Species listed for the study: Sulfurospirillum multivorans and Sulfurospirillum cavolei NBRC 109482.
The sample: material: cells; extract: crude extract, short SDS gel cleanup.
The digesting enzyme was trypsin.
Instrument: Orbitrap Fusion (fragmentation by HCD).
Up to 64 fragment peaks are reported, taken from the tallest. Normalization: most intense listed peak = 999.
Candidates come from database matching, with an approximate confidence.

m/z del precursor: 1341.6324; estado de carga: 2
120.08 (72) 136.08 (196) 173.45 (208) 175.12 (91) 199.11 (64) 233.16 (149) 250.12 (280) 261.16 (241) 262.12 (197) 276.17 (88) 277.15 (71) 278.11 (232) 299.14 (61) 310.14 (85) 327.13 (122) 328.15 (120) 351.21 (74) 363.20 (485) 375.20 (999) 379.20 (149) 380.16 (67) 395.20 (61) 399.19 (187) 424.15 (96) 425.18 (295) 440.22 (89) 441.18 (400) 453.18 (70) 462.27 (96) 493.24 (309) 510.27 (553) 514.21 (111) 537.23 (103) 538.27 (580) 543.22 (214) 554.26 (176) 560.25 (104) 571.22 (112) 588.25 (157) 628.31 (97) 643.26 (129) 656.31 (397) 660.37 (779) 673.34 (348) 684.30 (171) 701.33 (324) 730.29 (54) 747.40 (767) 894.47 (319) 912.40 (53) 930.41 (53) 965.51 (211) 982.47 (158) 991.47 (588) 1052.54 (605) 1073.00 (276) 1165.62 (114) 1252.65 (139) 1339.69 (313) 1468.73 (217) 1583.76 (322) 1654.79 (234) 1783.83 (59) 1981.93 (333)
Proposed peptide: LFNYYPTEAN[+0.9840]ESSISAFSPTVSTR [99%]
Molecular formula: C120H176N28O42 | Monoisotopic mass: 2681.2497 Da | Matched intensity: 83% | Cleavages seen: 20 of 23 | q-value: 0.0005 | Protein's organism: Sulfurospirillum multivorans | Measured neutral mass: 2681.250 Da
Annotation: imm. F at 120.08 | imm. Y at 136.08 | y1 at 175.12 | int(PT) at 199.11 | a2 at 233.16 | int(NY-CO) at 250.12 | b2 at 261.16 | int(FN) at 262.12 | y2 at 276.17 | int(NY) at 278.11 | int(YY-CO) at 299.14 | int(PTE-H2O) at 310.14 | int(YY) at 327.13 | int(PTE) at 328.15 | y3 at 363.20 | b3 at 375.20 | int(PTEA) at 399.19 | int(FNY) at 425.18 | int(NYY) at 441.18 | y4 at 462.27 | a4 at 510.27 | int(PTEAN[+0.9840]) at 514.21 | b4 at 538.27 | int(FNYY) at 588.25 | int(PTEAN[+0.9840]E) at 643.26 | y6 at 660.37 | a5 at 673.34 | b5-NH3 at 684.30 | b5 at 701.33 | y7 at 747.40 | y8 at 894.47 | y9 at 965.51 | y19-H2O^2+ at 982.47 | y19^2+ at 991.47 | y10 at 1052.54 | y20^2+ at 1073.00 | y11 at 1165.62 | y12 at 1252.65 | y13 at 1339.69 | y14 at 1468.73 | y15 at 1583.76 | y16 at 1654.79 | y17 at 1783.83 | y19 at 1981.93